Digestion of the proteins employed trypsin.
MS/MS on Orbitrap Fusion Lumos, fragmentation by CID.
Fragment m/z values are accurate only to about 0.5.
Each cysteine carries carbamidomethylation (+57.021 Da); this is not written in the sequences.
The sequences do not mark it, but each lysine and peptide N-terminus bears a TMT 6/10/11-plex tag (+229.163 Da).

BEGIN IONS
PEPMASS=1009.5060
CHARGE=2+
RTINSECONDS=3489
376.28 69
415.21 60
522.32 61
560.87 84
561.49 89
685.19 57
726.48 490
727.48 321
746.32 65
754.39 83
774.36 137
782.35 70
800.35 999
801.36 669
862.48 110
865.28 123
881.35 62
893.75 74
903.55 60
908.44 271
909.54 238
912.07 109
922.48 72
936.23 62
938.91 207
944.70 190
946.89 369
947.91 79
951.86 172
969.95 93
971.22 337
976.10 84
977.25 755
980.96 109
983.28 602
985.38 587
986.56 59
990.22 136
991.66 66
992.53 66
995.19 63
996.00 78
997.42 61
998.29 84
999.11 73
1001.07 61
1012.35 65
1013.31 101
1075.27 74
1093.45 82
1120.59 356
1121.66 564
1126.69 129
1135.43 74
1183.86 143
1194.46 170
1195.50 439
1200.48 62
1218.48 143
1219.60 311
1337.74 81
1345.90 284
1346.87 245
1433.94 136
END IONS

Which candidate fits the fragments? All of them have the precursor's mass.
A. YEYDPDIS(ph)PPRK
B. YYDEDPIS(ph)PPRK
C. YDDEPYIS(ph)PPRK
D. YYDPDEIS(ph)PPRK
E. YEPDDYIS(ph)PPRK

Answer: A
Matched b and y ions stand at 10 for A, 6 for B, 4 for C, 5 for D and 5 for E.

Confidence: secure
Fragment annotation:
b4 800.35
b4 M+1 801.36
y7 1121.66
y4 726.48
y8-H3PO4 1120.59
y6-H3PO4 908.44
b8-H3PO4 1194.46
y8 1218.48
y7++ 561.49
y8-H3PO4++ 560.87
b4-H2O 782.35
y1 376.28
b6 1012.35
y8-H2O 1200.48
b2 522.32
b3 685.19